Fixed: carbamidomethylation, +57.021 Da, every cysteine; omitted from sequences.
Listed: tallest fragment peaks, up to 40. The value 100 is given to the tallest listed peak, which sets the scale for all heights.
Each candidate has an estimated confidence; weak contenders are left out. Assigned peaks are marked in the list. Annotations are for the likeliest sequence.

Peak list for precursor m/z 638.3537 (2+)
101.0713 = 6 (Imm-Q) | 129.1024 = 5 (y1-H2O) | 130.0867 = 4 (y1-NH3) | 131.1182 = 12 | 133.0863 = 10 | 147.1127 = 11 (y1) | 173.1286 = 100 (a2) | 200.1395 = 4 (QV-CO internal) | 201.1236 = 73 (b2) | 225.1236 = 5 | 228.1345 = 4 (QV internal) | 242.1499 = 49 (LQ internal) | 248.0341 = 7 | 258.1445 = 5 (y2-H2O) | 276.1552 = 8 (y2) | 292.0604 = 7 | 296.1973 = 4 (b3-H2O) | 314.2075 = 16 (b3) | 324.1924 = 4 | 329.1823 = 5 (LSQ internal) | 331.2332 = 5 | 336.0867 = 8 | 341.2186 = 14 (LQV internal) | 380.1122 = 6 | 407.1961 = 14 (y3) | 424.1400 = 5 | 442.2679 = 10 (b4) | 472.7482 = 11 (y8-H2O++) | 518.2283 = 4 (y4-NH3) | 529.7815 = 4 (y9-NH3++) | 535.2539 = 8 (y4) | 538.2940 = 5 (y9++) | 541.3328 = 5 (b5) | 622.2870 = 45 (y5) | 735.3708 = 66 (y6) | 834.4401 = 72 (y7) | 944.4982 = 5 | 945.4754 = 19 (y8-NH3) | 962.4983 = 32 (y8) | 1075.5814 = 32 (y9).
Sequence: SILQVLSQMEK 99%
Molecular formula: C55H98N14O18S; Calculated mass: 1274.6904 Da; Share of listed intensity explained: 90%; Backbone bonds with an ion: 9 of 10; Protein match: Aspartate aminotransferase, cytoplasmic (GOT1, P17174); Location: 280-290; Measured neutral mass: 1274.693 Da; Order taken from the database: S1-I2

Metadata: The sample comes from Homo sapiens. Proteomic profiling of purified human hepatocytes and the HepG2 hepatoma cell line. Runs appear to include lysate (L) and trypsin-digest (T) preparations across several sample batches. Sample details: method: Q Exactive, LC-MS/MS. MS2 fragmentation method: HCD.